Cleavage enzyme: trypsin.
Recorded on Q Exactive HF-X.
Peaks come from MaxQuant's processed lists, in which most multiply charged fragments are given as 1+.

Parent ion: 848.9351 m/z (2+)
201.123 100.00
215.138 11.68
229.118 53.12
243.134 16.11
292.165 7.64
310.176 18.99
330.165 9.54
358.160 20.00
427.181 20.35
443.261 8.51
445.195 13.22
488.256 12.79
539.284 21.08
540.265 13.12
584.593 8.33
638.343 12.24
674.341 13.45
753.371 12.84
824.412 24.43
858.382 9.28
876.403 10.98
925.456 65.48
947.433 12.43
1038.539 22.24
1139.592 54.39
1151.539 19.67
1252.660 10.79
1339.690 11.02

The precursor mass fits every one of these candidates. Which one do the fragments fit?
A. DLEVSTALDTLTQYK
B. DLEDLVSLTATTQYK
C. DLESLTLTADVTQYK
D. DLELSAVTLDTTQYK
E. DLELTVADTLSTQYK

C, namely DLESLTLTADVTQYK. Matches (b and y ions) = 5 for A, 5 for B, 13 for C, 6 for D and 5 for E.

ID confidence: firm, 99%
Assigned peaks: 201.123 [a2]; 925.456 [y8]; 1139.592 [y10]; 229.118 [b2]; 824.412 [y7]; 1038.539 [y9]; 539.284 [y4]; 427.181 [b4-H2O]; 358.160 [b3]; 310.176 [y2]; 243.134 [internal LE]; 445.195 [b4]; 540.265 [b5-H2O]; 753.371 [y6]; 638.343 [y5]; 215.138 [internal LT]; 1339.690 [y12]; 1252.660 [y11]; 330.165 [a3]; 292.165 [y2-H2O]